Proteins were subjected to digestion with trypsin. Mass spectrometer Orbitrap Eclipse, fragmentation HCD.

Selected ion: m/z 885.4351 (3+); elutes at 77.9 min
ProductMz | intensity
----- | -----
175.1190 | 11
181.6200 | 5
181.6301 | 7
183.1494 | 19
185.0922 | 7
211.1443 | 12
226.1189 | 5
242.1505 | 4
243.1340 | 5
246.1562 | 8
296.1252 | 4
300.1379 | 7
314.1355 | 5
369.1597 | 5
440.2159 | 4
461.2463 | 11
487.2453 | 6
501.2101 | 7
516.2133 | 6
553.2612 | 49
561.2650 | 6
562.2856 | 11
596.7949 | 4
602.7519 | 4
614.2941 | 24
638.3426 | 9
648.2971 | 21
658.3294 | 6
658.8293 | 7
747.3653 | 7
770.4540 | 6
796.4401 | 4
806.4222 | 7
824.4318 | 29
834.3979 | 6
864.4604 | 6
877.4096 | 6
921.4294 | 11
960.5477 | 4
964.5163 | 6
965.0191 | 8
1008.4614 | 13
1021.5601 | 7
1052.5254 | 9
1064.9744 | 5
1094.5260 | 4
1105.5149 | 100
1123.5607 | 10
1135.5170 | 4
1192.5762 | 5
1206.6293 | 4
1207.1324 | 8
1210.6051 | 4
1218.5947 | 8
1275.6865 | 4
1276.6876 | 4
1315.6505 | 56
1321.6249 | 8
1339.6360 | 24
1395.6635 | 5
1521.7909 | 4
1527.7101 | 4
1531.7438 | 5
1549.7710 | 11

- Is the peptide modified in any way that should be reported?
  No modifications to list.

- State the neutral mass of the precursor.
  2653.283 Da, which is the difference m/z − 1.00728 multiplied by 3.

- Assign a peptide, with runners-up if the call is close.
  EAYHLPLPMASEPLPSSSVSGEEAR (almost certain)

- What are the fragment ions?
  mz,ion
1105.5149,y11
1315.6505,y13
553.2612,y11(2+)
824.4318,b7
1339.6360,b12
614.2941,b5
648.2971,y6
183.1494,int LP-28
1008.4614,y10
211.1443,int LP
1549.7710,b14
461.2463,b8(2+)
562.2856,b10(2+)
175.1190,y1
921.4294,y9
1123.5607,b10
1052.5254,b9
1218.5947,y12
1321.6249,b12-18
246.1562,y2
300.1379,int PMA
185.0922,int PS
806.4222,b7-18
658.8293,y13(2+) iso1
501.2101,b4
747.3653,y7
834.3979,y8
561.2650,y5
658.3294,y13(2+)
516.2133,int PMASE
314.1355,int SEP
1192.5762,b11-18
596.7949,b11-18(2+)
296.1252,int SEP-18
796.4401,a7
1210.6051,b11

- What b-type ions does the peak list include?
  b4, b5, b7, b8, b9, b10, b11, b12 and b14.

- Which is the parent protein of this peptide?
  [histone H3]-lysine(4) N-methyltransferase (Setd1a, A0A9J7JHN1), residues 760 to 784 (other genes whose proteins hold it: 2).

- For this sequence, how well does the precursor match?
  Error +5.3 ppm vs. calculated m/z 885.4304.

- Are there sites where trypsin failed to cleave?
  Zero missed sites.